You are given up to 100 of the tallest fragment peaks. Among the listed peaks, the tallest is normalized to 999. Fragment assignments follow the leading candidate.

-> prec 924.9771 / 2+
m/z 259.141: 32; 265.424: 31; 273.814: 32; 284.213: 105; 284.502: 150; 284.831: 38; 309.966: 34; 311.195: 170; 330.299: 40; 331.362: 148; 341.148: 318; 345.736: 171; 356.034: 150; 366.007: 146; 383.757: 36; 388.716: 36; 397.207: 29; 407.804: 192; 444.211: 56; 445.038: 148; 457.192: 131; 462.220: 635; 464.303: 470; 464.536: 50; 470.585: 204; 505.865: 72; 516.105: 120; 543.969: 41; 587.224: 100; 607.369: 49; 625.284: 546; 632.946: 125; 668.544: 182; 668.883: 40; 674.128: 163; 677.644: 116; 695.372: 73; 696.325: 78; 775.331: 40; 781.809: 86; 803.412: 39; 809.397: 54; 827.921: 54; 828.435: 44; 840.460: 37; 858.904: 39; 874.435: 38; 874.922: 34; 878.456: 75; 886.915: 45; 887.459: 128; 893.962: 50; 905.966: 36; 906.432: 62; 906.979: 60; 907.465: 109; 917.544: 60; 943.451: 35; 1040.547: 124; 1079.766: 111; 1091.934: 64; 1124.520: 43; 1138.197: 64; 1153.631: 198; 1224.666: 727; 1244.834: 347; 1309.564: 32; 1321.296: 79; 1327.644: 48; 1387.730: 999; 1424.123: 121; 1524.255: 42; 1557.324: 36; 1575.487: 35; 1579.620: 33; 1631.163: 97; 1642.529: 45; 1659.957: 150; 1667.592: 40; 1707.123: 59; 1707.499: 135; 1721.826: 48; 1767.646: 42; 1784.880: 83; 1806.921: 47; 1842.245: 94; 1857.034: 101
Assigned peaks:
462.220 → y5
625.284 → y6
696.325 → y7
809.397 → y8
1124.520 → y11
840.460 → b7
1040.547 → b9
1153.631 → b10
1224.666 → b11
1387.730 → b12
887.459 → b16(2+)
444.211 → y5-H2O
827.921 → b15-H2O(2+)
878.456 → b16-H2O(2+)
ID: THLLFLDAELAYPTSTG 99%
Modified residues: none | Monoisotopic mass: 1847.9305 Da | Intensity explained: 36% | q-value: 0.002 | Specificity: one end was not made by the enzyme

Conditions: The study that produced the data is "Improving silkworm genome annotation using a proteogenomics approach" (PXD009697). The sample under study is from Bombyx mori. Proteogenomic reannotation of the silkworm genome using about 9.8 million mass spectra pooled from earlier proteomics analyses of many silkworm tissues (silk glands, gonads, head, brain, endocrine glands, hemolymph, fat body, embryo) of domestic silkworm and posterior silk gland of wild silkworm. Spectra were searched to find new genes, splice variants and corrected gene models. enzyme=trypsin. The measurements were made on LTQ Orbitrap.